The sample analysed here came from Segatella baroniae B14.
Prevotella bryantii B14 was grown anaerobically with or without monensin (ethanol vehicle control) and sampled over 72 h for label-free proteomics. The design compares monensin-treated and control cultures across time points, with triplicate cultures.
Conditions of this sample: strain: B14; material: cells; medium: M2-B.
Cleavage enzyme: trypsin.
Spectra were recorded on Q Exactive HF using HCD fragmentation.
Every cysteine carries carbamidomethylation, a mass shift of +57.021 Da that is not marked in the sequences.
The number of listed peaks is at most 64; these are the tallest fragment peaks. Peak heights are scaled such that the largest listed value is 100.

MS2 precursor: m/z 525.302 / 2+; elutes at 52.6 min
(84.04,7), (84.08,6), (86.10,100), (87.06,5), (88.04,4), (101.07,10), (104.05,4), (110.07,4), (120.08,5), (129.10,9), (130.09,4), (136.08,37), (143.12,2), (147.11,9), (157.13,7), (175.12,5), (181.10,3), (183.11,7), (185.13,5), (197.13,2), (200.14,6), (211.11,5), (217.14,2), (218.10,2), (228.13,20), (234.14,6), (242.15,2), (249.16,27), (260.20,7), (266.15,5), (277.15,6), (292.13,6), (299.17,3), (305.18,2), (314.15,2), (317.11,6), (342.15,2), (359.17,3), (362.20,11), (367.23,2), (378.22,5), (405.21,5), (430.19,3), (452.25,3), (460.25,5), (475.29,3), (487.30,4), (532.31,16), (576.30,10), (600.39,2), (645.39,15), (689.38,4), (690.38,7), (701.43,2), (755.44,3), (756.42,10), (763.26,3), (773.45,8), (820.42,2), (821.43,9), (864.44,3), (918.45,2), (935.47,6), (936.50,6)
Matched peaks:
y1 +K 147.11
y2 +S 234.14
y3 +A 305.18
y4 +G 362.20
y5 +I 475.29
y6 +G 532.31
y7 +L 645.39
y8 +Q 773.45
b2 +IY 277.15
b3 +Q 405.21
y1-H2O 129.10
y1-NH3 130.09
y8-H2O 755.44
y8-NH3 756.42
y8-H2O++ 378.22
y9-NH3++ 460.25
a2 249.16
int(QL) 242.15
int(YQ) 292.13
int(QLG) 299.17
imm Q-NH3 84.04
imm K-NH3 84.08
imm L/I 86.10
imm Q 101.07
imm Y 136.08
Peptide candidates:
  IYQLGIGASK: very high, 99%
Modified residues: none | Chemical formula: C48H80N12O14 | Calculated monoisotopic mass: 1048.5917 Da | Intensity explained: 63% | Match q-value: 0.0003 | Organism: Segatella baroniae | Order taken from the database: I1-Y2
Probable second peptide in the scan: INMISNDLK (2+), giving b2 228.13, y2 260.20, b3 359.17, y5 576.30, y6 689.38, y7 820.42